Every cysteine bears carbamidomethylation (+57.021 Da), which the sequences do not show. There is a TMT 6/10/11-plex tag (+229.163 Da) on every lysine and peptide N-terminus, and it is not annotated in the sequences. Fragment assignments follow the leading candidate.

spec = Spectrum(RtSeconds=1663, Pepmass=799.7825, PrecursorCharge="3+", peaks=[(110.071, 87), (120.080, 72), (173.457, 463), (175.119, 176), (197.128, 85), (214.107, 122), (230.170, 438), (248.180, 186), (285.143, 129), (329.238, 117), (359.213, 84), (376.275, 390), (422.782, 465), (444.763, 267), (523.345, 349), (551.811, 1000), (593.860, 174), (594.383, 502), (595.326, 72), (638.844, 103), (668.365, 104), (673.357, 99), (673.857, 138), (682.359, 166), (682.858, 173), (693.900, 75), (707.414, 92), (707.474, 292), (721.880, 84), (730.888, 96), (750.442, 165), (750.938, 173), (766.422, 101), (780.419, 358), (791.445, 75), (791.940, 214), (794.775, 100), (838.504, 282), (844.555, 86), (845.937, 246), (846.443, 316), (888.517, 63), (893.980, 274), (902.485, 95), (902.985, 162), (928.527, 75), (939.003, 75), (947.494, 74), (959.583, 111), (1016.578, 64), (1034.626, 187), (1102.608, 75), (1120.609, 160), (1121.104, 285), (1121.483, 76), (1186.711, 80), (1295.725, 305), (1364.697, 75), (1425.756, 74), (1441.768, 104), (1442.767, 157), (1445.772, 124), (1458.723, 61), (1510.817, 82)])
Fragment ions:
m/z 376.275: y1 +K
m/z 523.345: y2 +F
m/z 594.383: y3 +A
m/z 838.504: y5 +ML
m/z 1034.626: y7 +PV
m/z 1295.725: y10 +SSS
m/z 359.213: b1 +E
m/z 888.517: b4 +GKD
m/z 444.763: b4++
m/z 1102.608: b6 +VN[+0.9840]
m/z 551.811: b6++
m/z 595.326: b7++ +S
m/z 638.844: b8++ +S
m/z 682.359: b9++ +S
m/z 730.888: b10++ +P
m/z 780.419: b11++ +V
m/z 845.937: b12++ +M
m/z 902.485: b13++ +L
m/z 673.357: b9-H2O++
m/z 721.880: b10-H2O++
m/z 197.128: internal-PV
m/z 120.080: F immonium
m/z 230.170: whole tag
m/z 673.857: b9-H2O++ isotope
m/z 682.858: b9++ isotope
m/z 846.443: b12++ isotope
m/z 902.985: b13++ isotope
Assignment: EGKDVN[+0.9840]SSSPVMLAFK
Confidence in the match: 0.98
Other contenders: -
PTMs: deamidation on N6; Chemical formula: C98[13C]12H180N21[15N]3O32S; Calculated monoisotopic mass: 2396.3230 Da; Mass error: +1.1 ppm; Matched intensity: 54%; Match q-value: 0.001; Protein: Translin-associated protein X (TSNAX, Q99598); Organism: Homo sapiens; Neutral mass: 2396.326 Da; Residues the ladder does not order: G2-D4, V5-N6

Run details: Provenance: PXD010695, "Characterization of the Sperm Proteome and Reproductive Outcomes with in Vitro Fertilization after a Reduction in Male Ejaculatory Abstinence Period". The sample material stems from Homo sapiens. Experimental condition: material: sperm from semen; clinical group: normal. Protease used: trypsin. Instrument: Orbitrap Fusion, HCD.